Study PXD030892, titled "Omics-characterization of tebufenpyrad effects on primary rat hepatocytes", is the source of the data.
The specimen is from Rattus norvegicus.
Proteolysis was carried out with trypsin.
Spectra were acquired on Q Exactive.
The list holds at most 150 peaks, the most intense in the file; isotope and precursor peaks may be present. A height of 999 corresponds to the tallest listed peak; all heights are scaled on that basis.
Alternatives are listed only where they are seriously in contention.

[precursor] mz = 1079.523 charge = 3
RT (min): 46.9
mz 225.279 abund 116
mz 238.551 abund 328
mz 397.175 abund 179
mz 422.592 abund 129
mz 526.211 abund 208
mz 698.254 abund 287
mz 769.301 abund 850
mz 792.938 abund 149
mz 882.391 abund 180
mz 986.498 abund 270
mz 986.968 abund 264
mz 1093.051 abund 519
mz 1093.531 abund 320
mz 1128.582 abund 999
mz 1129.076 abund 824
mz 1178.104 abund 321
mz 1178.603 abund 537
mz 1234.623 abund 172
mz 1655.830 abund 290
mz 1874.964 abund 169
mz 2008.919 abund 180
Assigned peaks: 1655.830 = y14, 986.498 = y17++ +SQT, 1093.051 = y20++ +GGV, 1128.582 = y21++ +A, 1178.104 = y22++ +V, 1234.623 = y23++ +L, 397.175 = b4, 526.211 = b5 +E, 698.254 = b7 +GD, 769.301 = b8 +A, 882.391 = b9 +L, 1178.603 = y10-NH3, 1129.076 = y21++ iso1
Proposed peptide: [-17.0265]-QVADEGDALVAGGVSQTPSYLSC[+57.0215]KSETEVKK
Match confidence: probable
Molecular formula: C137H222N36O52S; Monoisotopic mass: 3235.5555 Da; Matched intensity: 77%; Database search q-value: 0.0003; Neutral mass: 3235.547 Da